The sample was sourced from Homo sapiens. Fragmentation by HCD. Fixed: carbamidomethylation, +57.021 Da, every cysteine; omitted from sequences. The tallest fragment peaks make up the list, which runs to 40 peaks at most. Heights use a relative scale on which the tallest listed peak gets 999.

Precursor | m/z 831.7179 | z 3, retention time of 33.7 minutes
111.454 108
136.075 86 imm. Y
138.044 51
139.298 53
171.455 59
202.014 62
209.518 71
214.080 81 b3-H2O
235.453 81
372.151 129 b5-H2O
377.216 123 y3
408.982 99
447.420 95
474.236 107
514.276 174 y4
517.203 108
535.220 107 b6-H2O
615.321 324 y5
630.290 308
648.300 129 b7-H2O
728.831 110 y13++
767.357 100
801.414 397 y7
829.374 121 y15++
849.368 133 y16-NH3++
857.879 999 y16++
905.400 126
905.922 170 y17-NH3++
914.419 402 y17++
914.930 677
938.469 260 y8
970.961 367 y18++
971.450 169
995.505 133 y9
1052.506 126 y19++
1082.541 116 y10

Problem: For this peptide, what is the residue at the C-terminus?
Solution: That is arginine (R).

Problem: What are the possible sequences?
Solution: SSGGTYLIGNSMENSGHSVTHTTR (confidence 99%)

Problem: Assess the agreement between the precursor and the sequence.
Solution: Expected m/z 831.7189; deviation -1.3 ppm.

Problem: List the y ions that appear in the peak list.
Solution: y3, y4, y5, y7, y8, y9, y10, y13, y15, y16, y17, y18 and y19.

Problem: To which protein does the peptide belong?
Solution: Transcription factor RFX3 (RFX3, P48380), residues 130 to 153.